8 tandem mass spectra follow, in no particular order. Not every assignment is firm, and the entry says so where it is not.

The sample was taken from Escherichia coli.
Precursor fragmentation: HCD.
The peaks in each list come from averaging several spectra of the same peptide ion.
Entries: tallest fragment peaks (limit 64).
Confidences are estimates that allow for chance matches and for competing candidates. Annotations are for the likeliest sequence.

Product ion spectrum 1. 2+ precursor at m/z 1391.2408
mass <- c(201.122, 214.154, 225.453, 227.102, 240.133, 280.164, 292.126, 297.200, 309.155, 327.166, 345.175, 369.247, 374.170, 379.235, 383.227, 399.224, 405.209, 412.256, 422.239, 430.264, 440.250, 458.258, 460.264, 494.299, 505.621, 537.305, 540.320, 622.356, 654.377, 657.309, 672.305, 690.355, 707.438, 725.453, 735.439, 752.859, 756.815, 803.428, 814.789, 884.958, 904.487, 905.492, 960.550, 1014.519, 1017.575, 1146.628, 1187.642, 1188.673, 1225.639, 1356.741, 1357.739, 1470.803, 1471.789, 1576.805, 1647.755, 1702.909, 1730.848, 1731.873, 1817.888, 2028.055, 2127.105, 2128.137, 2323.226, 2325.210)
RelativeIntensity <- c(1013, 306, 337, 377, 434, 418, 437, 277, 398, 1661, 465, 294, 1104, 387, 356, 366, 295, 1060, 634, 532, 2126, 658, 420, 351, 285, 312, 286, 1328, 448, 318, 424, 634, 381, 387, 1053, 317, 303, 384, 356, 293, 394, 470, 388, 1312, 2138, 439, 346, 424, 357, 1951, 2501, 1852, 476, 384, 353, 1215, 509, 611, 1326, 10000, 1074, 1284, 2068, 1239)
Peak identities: 460.26 (y3+ +WVR), 690.36 (y5+ +TE), 803.43 (y6+ +L), 904.49 (y7+ +T), 1017.58 (y8+ +L), 1146.63 (y9+ +E), 1356.74 (y11+ +PI), 1471.79 (y12+ +N[Deamidated]), 1731.87 (y14+ +ME), 2128.14 (y18+), 201.12 (b2+ +SL), 345.18 (b4+ +GS), 458.26 (b5+ +L), 654.38 (b7+ +PV), 240.13 (b3-H2O+), 327.17 (b4-H2O+), 440.25 (b5-H2O+), 537.31 (b6-H2O+), 735.44 (b8-H2O+), 430.26 (a5+), 1357.74 (y11+ isotope)
Top hit: SLGSLPVVPLSMEN[Deamidated]PIELTLTEWVR, probability 99%
Modifications: deamidation on N14; Cleavages seen: 13 of 24; Species: Escherichia coli

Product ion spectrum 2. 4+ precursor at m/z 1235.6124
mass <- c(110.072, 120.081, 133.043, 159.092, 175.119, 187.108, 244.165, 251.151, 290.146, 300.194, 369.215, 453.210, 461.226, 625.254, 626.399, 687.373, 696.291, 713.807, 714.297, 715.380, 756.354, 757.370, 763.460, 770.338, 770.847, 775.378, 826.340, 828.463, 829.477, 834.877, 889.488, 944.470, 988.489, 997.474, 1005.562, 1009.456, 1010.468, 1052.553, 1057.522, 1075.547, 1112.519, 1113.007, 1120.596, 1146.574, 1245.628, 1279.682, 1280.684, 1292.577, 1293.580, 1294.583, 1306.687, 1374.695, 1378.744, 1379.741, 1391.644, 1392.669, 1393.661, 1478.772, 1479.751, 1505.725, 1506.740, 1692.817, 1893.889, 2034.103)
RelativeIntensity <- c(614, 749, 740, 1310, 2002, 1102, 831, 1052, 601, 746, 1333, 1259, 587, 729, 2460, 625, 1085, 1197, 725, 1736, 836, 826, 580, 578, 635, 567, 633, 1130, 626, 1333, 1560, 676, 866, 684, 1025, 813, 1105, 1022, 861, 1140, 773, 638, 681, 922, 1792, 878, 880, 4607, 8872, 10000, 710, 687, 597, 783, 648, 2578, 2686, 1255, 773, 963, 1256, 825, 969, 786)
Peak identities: 175.12 (y1+ +R), 626.40 (y6+), 763.46 (y7+ +H), 1005.56 (y10+ +AGN), 1120.60 (y11+ +D), 1306.69 (y13+ +SV), 1478.77 (y15+ +GD), 715.38 (b7+), 828.46 (b8+ +L), 988.49 (b9+ +C[Carbamidomethyl]), 1075.55 (b10+ +S), 1146.57 (b11+ +A), 1245.63 (b12+ +V), 1392.67 (b13+ +F), 1057.52 (b10-H2O+), 1374.70 (b13-H2O+), 687.37 (a7+), 110.07 (immonium H), 120.08 (immonium F), 133.04 (immonium C(cam)), 159.09 (immonium W), 829.48 (b8+ isotope), 1393.66 (b13+ isotope), 1479.75 (y15+ isotope)
Top hit: RSDSIGVLC[Carbamidomethyl]SAVFWSQNN[Deamidated]GLQLQN[Deamidated]LTIENTLGDSVDAGNHPAVALR, probability 25%; else RSDSIGVLC[Carbamidomethyl]SAVFWSQN[Deamidated]N[Deamidated]GLQLQNLTIENTLGDSVDAGNHPAVALR, probability 25%; else RSDSIGVLC[Carbamidomethyl]SAVFWSQNN[Deamidated]GLQLQNLTIEN[Deamidated]TLGDSVDAGNHPAVALR, probability 25%; else RSDSIGVLC[Carbamidomethyl]SAVFWSQNNGLQLQN[Deamidated]LTIEN[Deamidated]TLGDSVDAGNHPAVALR, probability 5%
These differ only in where the modification sits.

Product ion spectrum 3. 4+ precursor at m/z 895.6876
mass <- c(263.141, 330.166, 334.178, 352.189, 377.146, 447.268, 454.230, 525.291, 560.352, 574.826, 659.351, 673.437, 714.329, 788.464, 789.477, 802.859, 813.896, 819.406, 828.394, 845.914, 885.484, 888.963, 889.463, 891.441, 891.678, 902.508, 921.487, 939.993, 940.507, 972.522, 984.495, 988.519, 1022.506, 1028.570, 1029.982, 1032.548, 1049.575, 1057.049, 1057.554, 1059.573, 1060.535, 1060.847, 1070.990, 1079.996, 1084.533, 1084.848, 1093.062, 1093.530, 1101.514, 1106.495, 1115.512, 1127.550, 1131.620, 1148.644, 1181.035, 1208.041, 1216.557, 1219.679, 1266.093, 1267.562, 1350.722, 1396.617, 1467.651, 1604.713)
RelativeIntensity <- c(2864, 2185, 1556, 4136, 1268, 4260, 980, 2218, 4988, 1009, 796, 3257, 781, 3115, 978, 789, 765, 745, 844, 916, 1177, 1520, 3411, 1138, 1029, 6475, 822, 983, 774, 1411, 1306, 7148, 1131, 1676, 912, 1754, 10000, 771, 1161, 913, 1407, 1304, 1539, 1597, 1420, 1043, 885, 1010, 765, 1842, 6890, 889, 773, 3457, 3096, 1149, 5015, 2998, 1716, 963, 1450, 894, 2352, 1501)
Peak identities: 447.27 (y4+), 560.35 (y5+ +L), 673.44 (y6+ +I), 788.46 (y7+ +D), 902.51 (y8+ +N), 1049.58 (y9+ +F), 525.29 (y9++), 1148.64 (y10+ +V), 574.83 (y10++), 1219.68 (y11+ +A), 1350.72 (y12+ +M), 939.99 (y18++), 988.52 (y19++ +P), 659.35 (y19+++), 1057.05 (y20++ +H), 1022.51 (y29+++), 330.17 (b3+ +SLE), 1396.62 (b13+), 1467.65 (b14+ +A), 1604.71 (b15+ +H), 802.86 (b15++), 1080.00 (b21++), 1115.51 (b22++ +A), 1181.04 (b23++ +M), 1216.56 (b24++ +A), 1266.09 (b25++ +V), 885.48 (y8-NH3+), 1032.55 (y9-NH3+), 1131.62 (y10-NH3+), 1070.99 (b21-H2O++), 1208.04 (b24-NH3++), 891.44 (precursor-NH3++++), 377.15 (FND internal), 454.23 (PGLAD internal), 789.48 (y7+ isotope), 891.68 (precursor-NH3++++ isotope), 940.51 (y18++ isotope), 1057.55 (y20++ isotope)
Top hit: SLEANN[Deamidated]GHDGTWIAHPGLADTAMAVFNDILGSRK, probability 80%; else SLEAN[Deamidated]NGHDGTWIAHPGLADTAMAVFNDILGSRK, probability 15%
These differ only in where the modification sits.
Species: Escherichia coli

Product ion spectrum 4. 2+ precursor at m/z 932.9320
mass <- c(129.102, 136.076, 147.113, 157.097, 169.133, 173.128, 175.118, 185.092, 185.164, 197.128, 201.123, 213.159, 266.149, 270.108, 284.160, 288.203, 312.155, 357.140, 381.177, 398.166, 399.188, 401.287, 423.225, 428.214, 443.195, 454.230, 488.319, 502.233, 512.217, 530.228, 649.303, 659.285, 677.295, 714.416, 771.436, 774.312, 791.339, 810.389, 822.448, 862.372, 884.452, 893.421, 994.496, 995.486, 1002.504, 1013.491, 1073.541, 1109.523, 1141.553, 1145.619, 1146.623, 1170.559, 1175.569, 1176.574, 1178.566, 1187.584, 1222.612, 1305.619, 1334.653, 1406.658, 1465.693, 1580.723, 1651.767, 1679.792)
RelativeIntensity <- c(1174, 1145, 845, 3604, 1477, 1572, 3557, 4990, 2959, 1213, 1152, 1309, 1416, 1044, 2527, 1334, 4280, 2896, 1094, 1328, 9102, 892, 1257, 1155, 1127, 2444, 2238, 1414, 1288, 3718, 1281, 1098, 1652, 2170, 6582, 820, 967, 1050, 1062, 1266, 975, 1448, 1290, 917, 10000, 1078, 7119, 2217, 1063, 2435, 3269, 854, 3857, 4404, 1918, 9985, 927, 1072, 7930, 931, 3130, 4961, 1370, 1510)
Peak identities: 175.12 (y1+ +R), 288.20 (y2+ +I), 401.29 (y3+ +L), 488.32 (y4+ +S), 714.42 (y6+ +PE), 771.44 (y7+ +G), 1002.50 (y9+ +AC[Carbamidomethyl]), 1073.54 (y10+ +A), 185.09 (b2+ +SP), 284.16 (b3+ +V), 399.19 (b4+ +D), 530.23 (b5+ +M), 677.30 (b6+ +F), 1170.56 (y11-H2O+), 266.15 (b3-H2O+), 381.18 (b4-H2O+), 512.22 (b5-H2O+), 659.29 (b6-H2O+), 774.31 (b7-H2O+), 157.10 (a2+), 502.23 (a5+), 649.30 (a6+), 169.13 (PV-CO internal), 173.13 (SL-CO internal), 197.13 (PV internal), 201.12 (SL internal), 312.16 (PVD internal), 443.20 (PVDM internal)
Top hit: SPVDMFN[Deamidated]AAC[Carbamidomethyl]GPESLIR, probability 99%
Modifications: deamidation on N7 and carbamidomethylation on C10; Cleavages seen: 13 of 16; Species: Escherichia coli

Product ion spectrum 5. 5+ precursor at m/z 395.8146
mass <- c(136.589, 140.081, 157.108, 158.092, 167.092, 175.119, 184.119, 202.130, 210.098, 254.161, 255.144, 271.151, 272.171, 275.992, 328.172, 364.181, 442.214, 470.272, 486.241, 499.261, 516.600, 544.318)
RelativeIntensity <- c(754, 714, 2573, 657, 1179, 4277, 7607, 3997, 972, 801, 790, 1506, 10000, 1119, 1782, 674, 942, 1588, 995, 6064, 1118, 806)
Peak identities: 175.12 (y1+ +R), 272.17 (y2+ +P), 136.59 (y2++), 271.15 (b3+ +RGG), 328.17 (b4+ +G), 442.21 (b5+ +N), 364.18 (b7++ +ER), 157.11 (y1-H2O+), 158.09 (y1-NH3+), 254.16 (y2-H2O+), 255.14 (y2-NH3+)
Top hit: RGGGNERPQNNRPAAKPR, probability 90%
Modifications: none; Cleavages seen: 6 of 17; Species: Escherichia coli

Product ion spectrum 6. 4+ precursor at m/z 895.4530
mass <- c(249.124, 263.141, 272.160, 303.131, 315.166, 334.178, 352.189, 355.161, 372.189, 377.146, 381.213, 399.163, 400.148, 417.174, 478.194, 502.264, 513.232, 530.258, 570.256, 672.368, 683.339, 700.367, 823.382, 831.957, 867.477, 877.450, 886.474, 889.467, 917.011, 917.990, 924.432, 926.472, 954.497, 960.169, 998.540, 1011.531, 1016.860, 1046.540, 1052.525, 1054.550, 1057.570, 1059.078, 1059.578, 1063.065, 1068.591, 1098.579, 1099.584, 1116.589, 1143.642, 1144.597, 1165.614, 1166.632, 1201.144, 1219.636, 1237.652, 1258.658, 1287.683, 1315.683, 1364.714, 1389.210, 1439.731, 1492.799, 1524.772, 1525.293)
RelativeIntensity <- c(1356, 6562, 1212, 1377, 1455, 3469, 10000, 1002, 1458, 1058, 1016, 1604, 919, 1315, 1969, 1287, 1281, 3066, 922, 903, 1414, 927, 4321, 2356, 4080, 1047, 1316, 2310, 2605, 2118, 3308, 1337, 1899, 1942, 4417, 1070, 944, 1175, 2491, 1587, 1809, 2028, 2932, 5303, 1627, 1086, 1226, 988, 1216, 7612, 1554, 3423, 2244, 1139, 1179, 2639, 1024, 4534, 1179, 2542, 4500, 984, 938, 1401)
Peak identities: 381.21 (y3+ +YAK), 823.38 (y7+), 924.43 (y8+ +T), 1052.53 (y9+ +K), 1165.61 (y10+ +I), 1364.71 (y12+ +QA), 1492.80 (y13+ +K), 831.96 (y15++ +GL), 867.48 (y16++ +A), 917.01 (y17++ +V), 998.54 (y18++ +Y), 1063.07 (y19++ +E), 1144.60 (y20++ +Y), 1201.14 (y21++ +L), 1258.66 (y22++ +D), 1525.29 (y27++), 303.13 (b3+ +SQS), 417.17 (b4+ +N), 530.26 (b5+ +L), 700.37 (b7+ +GI), 355.16 (y6-NH3++), 1219.64 (y11-NH3+), 1054.55 (y19-NH3++), 399.16 (b4-H2O+), 400.15 (b4-NH3+), 513.23 (b5-NH3+), 570.26 (b6-NH3+), 683.34 (b7-NH3+), 502.26 (a5+), 672.37 (a7+), 249.12 (TF internal), 263.14 (YV internal), 272.16 (GIT internal), 315.17 (SNL internal), 334.18 (YVA internal), 372.19 (SNLG internal)
Top hit: SQSNLGITFN[Deamidated]DLYEYVAGLKQAIKTPSEEYAK, probability 95%
Modifications: deamidation on N10; Cleavages seen: 19 of 31; Species: Escherichia coli

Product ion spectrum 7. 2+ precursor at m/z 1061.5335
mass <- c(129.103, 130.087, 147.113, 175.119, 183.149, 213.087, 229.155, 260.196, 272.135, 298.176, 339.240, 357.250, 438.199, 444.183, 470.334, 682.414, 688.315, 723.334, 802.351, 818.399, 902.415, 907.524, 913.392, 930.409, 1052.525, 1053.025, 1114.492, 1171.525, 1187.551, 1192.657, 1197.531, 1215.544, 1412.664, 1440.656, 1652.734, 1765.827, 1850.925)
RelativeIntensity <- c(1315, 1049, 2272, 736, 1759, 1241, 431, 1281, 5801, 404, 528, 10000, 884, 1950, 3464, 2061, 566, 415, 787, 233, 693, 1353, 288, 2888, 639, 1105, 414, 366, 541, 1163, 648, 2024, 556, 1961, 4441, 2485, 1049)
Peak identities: 147.11 (y1+ +K), 260.20 (y2+ +L), 357.25 (y3+ +P), 470.33 (y4+ +I), 682.41 (y6+ +PD), 907.52 (y8+ +PQ), 1192.66 (y11+ +PST), 1850.93 (y17+), 272.14 (b2+ +RN[Deamidated]), 444.18 (b4+ +GD), 688.32 (b6+ +ML), 802.35 (b7+ +N), 930.41 (b8+ +Q), 1114.49 (b10+ +PS), 1215.54 (b11+ +T), 1440.66 (b13+ +PQ), 1652.73 (b15+ +PD), 1765.83 (b16+ +I), 129.10 (y1-H2O+), 130.09 (y1-NH3+), 339.24 (y3-H2O+), 913.39 (b8-NH3+), 1197.53 (b11-H2O+), 902.42 (a8+), 1187.55 (a11+), 1412.66 (a13+), 1052.53 (precursor-H2O++), 1053.03 (precursor-NH3++), 213.09 (PD internal), 438.20 (PQPD internal)
Top hit: RN[Deamidated]GDMLNQPSTPQPDIPLK, probability 99%
Modifications: deamidation on N2; Cleavages seen: 12 of 18; Species: Escherichia coli

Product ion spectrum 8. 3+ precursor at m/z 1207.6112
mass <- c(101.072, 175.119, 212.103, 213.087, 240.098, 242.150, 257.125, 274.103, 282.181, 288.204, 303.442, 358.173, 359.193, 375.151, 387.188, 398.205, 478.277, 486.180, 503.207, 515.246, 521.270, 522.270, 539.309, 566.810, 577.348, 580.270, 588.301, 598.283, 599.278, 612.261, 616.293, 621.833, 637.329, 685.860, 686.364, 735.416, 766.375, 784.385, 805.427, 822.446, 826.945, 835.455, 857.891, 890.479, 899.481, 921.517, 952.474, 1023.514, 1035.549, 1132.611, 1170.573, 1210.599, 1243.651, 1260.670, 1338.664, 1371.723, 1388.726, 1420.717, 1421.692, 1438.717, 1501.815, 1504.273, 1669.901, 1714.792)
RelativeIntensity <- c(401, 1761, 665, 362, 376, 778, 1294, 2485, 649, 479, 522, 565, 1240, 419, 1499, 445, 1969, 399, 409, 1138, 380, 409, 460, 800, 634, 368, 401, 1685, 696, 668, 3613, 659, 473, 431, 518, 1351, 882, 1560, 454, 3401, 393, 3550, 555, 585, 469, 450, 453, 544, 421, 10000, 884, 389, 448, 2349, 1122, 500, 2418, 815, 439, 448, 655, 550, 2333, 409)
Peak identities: 175.12 (y1+ +R), 288.20 (y2+ +I), 274.10 (b3+ +SAD), 387.19 (b4+ +I), 515.25 (b5+ +Q), 616.29 (b6+ +T), 784.39 (b8+ +PA), 952.47 (b10+ +PA), 1023.51 (b11+ +A), 598.28 (b6-H2O+), 766.38 (b8-H2O+), 1421.69 (b15-H2O+), 359.19 (a4+), 588.30 (a6+), 282.18 (PAI internal), 358.17 (TQQ internal), 375.15 (AN[Deamidated]TS internal), 398.21 (QTPA internal), 101.07 (immonium Q), 599.28 (b6-H2O+ isotope)
Top hit: SADIQTPAPAAN[Deamidated]TSISATQQPAIQQPN[Deamidated]VSGTVWIR, probability 80%